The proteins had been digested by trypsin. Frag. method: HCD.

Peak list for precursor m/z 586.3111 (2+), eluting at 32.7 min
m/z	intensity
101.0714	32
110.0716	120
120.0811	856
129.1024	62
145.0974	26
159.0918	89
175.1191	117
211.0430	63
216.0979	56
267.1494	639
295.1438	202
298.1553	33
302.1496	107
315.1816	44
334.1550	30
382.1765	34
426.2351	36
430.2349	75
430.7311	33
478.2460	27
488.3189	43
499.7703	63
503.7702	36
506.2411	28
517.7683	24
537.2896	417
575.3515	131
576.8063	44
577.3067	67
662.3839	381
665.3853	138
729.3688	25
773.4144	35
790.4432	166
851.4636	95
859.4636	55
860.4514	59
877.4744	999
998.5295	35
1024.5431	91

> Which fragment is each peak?
101.0714,imm. Q
120.0811,imm. F
175.1191,y1
216.0979,internal-SQ
267.1494,a2
295.1438,b2
382.1765,b3
430.2349,y8-H2O++
430.7311,y8-NH3++
488.3189,y4
503.7702,y9-H2O++
575.3515,y5
577.3067,p-H2O++
662.3839,y6
773.4144,y7-NH3
790.4432,y7
859.4636,y8-H2O
860.4514,y8-NH3
877.4744,y8
1024.5431,y9

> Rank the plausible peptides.
1. FFSQSSSLIR, 99%

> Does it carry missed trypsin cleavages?
No missed cleavages.

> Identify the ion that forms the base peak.
The peak at m/z 877.4744 is y8: the last 8 residues (SQSSSLIR), charge 1+.